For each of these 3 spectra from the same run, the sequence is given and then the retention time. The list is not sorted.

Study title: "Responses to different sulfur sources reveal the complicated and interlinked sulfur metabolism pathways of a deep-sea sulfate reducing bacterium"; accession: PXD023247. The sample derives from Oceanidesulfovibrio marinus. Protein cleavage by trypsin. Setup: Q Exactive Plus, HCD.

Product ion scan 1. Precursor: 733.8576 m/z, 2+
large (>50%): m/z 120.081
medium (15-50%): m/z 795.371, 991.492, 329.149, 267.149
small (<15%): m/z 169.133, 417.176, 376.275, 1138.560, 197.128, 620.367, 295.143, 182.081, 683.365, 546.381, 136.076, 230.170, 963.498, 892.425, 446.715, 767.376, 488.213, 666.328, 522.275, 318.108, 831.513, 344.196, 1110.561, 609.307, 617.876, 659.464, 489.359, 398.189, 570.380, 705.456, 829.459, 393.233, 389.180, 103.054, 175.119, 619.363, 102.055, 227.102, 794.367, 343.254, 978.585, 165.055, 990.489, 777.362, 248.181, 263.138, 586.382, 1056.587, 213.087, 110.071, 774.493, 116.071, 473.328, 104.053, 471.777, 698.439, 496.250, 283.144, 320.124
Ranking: {"(+229.16)-YESGEPVFFY": 0.99}
Matched peaks: Imm-E at 102.055; Imm-F at 120.081; Imm-Y at 136.076; PV-CO internal at 169.133; y1 at 182.081; PV internal at 197.128; EP internal at 227.102; tag ion at 230.170; FF-CO internal at 267.149; FF internal at 295.143; y2 at 329.149; PVF internal at 344.196; b1 at 393.233; b2 at 522.275; b3 at 609.307; b4 at 666.328; a5 at 767.376; b5-H2O at 777.362; b5 at 795.371; b6 at 892.425; a7 at 963.498; b7 at 991.492; a8 at 1110.561; b8 at 1138.560
Eluted at 51.8 min

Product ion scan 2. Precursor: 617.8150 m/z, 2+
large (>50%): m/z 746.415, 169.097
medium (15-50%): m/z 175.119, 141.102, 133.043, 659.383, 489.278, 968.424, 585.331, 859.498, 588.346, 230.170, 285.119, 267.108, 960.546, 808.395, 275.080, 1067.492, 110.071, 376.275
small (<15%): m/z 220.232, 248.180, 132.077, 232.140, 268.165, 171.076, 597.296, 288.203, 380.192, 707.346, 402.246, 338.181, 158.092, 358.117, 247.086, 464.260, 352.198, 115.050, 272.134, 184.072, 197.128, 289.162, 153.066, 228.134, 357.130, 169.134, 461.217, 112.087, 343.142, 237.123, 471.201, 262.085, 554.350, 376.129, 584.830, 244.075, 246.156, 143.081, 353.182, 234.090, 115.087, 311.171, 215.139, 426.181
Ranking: {"GGC(+57.02)TLSAVSINR": 0.99}
Matched peaks: Imm-R-NH3 at 112.087; b2 at 115.050; Imm-C(cam) at 133.043; y1-NH3 at 158.092; y1 at 175.119; a3 at 247.086; y2-NH3 at 272.134; b3 at 275.080; y2 at 289.162; b4-H2O at 358.117; b4 at 376.129; y3 at 402.246; b5-H2O at 471.201; y4 at 489.278; y5 at 588.346; y6 at 659.383; y7 at 746.415; y8 at 859.498; y9 at 960.546
Eluted at 20.1 min

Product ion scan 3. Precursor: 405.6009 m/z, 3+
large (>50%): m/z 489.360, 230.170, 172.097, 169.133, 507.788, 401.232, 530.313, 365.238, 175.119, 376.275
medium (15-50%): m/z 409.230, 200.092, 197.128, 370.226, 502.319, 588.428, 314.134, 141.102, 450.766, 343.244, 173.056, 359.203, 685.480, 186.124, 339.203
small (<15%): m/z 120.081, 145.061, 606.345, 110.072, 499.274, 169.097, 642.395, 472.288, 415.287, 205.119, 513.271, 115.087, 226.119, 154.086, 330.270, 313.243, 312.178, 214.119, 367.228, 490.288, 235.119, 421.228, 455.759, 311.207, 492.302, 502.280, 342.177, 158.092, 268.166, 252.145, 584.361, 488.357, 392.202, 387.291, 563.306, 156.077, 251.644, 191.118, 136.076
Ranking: {"DGK(+229.16)PVLK(+229.16)": 0.98}
Matched peaks: a2 at 145.061; b2 at 173.056; tag ion at 230.170; y4²⁺ at 343.244; y1 at 376.275; y2 at 489.360; a3 at 502.319; b3 at 530.313; y3 at 588.428; y4 at 685.480
Eluted at 20.1 min